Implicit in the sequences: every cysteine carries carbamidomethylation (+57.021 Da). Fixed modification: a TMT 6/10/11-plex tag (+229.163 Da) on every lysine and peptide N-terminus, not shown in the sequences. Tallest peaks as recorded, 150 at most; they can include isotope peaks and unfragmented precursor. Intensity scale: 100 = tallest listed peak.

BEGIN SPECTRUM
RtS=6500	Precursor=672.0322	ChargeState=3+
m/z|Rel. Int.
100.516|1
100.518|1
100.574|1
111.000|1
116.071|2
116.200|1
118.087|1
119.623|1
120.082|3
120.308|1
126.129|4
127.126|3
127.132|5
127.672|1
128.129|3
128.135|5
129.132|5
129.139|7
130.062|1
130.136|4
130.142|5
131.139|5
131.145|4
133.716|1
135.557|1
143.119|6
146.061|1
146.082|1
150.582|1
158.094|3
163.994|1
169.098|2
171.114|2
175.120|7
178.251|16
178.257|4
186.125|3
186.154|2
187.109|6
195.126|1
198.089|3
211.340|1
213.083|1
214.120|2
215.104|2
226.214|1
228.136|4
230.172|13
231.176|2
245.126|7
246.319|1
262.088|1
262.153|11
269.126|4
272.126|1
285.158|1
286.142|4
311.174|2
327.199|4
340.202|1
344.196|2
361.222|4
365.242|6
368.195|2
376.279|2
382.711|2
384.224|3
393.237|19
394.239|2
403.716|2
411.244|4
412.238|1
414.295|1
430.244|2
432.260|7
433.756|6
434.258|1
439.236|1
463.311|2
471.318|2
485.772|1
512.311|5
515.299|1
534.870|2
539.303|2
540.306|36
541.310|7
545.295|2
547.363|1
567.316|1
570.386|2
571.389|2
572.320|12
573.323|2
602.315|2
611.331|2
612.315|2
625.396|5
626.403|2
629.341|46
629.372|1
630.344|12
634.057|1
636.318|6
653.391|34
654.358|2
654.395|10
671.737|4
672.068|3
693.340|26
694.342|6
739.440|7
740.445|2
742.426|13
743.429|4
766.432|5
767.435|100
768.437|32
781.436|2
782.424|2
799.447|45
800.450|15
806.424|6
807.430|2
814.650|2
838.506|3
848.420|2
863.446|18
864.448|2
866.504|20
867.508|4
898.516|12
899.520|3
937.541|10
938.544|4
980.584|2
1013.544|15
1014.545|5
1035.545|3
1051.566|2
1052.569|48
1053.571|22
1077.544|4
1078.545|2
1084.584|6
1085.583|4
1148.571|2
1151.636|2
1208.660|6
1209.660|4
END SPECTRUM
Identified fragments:
y1: 175.120
y2: 262.153
y3: 361.222
y4: 432.260
y6: 636.318
y7: 693.340
y8: 806.424
y8 2+: 403.716
y9: 863.446
y11: 1077.544
y12: 1148.571
b1: 393.237
b2: 540.306
b3: 653.391
b4: 767.435
b5: 866.504
b6: 937.541
b7: 1052.569
b8: 1151.636
b9: 1208.660
y1-NH3: 158.094
y2-NH3: 245.126
y3-NH3: 344.196
y5-CH4SO: 515.299
y6-CH4SO: 572.320
y7-CH4SO: 629.341
y8-CH4SO: 742.426
y9-CH4SO: 799.447
y10-CH4SO: 898.516
y11-CH4SO: 1013.544
y12-CH4SO: 1084.584
b7-NH3: 1035.545
a1: 365.242
a2: 512.311
a3: 625.396
a4: 739.440
a5: 838.506
int(VA-CO): 143.119
int(VS-H2O): 169.098
int(VA): 171.114
int(NV-CO): 186.125
int(VS): 187.109
int(NV): 214.120
int(DV): 215.104
int(LN): 228.136
int(GGM(+15.99)): 262.088
int(DVG): 272.126
int(NVA): 285.158
int(VAD): 286.142
imm. F: 120.082
whole tag: 230.172
reporter ion: 126.129
reporter ion: 127.126
reporter ion: 127.132
reporter ion: 128.129
reporter ion: 128.135
reporter ion: 129.132
reporter ion: 129.139
reporter ion: 130.136
reporter ion: 130.142
reporter ion: 131.139
reporter ion: 131.145
whole tag iso1: 231.176
b1 iso1: 394.239
b2 iso1: 541.310
y6-CH4SO iso1: 573.323
a3 iso1: 626.403
y7-CH4SO iso1: 630.344
b3 iso1: 654.395
y7 iso1: 694.342
a4 iso1: 740.445
y8-CH4SO iso1: 743.429
b4 iso1: 768.437
y9-CH4SO iso1: 800.450
y8 iso1: 807.430
y9 iso1: 864.448
b5 iso1: 867.508
y10-CH4SO iso1: 899.520
b6 iso1: 938.544
y11-CH4SO iso1: 1014.545
b7 iso1: 1053.571
y11 iso1: 1078.545
y12-CH4SO iso1: 1085.583
b9 iso1: 1209.660
Top candidate: YFLNVADVGLGGM(+15.99)AVSR
How sure: 99%
Elemental formula: C87[13C]4H145N22[15N]O26S; Precursor error: +9.5 ppm; Matched intensity: 86%; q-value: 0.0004; Protein: Diacylglycerol kinase catalytic region (Dhaf_0869, B8FX46); Protein's organism: Desulfitobacterium hafniense; Neutral mass: 2013.075 Da; Stretches of unproven order: G12-M13

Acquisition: Species sampled: Desulfitobacterium hafniense DCB-2. Recorded for this sample: strain: DCB-2; material: cells; extract: OFF-Gel peptide fraction; fraction: 06. Protease used: trypsin. Measured on Orbitrap Fusion Lumos (HCD).